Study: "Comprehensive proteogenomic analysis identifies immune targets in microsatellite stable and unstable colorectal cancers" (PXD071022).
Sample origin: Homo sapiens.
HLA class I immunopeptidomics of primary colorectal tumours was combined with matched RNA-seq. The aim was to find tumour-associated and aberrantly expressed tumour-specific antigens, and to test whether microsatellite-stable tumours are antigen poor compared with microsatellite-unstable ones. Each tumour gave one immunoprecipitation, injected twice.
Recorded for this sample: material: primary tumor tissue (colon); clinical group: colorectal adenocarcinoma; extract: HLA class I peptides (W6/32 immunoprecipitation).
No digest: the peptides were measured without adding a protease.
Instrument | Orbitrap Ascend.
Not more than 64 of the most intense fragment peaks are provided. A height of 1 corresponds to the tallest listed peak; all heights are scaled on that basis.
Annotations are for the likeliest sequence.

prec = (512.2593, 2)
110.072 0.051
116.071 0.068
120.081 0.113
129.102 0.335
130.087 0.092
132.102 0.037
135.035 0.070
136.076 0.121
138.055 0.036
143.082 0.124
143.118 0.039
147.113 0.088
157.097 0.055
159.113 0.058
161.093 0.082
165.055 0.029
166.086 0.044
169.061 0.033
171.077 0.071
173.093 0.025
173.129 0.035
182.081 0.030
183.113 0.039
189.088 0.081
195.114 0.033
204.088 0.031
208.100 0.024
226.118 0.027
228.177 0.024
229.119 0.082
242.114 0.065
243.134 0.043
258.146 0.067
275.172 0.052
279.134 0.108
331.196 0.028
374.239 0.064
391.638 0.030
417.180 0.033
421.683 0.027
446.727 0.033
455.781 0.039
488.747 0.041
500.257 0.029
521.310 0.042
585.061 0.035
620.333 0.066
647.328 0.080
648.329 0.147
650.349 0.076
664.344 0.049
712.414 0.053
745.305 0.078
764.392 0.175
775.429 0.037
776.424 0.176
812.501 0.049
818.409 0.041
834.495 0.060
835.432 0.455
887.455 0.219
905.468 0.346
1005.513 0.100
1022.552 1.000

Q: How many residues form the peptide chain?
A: 9 amino acid residues.

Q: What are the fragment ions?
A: {"835.432": "y(7)", "129.102": "y(1)-H2O", "764.392": "y(6)", "120.081": "immonium F", "130.087": "y(1)-NH3", "147.113": "y(1)", "161.093": "a(2)", "189.088": "b(2)", "650.349": "y(5)", "171.077": "b(2)-H2O", "258.146": "y(2)-NH3", "242.114": "b(3)-H2O", "374.239": "y(3)", "275.172": "y(2)", "521.310": "y(4)", "818.409": "y(7)-NH3"}

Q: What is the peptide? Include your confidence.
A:
#1 STANEFVQK	almost certain

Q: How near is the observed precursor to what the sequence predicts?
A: The expected m/z is 512.2589, making the error +0.8 ppm.

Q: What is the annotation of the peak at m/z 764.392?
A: Ion: y(6). m/z: 764.392. Corresponds to the last 6 residues (NEFVQK), charge 1+.

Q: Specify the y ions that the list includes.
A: y1, y2, y3, y4, y5, y6 and y7.

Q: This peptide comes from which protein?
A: Glucosylceramide transporter ABCA12 (ABCA12, Q86UK0), residues 1888 to 1896.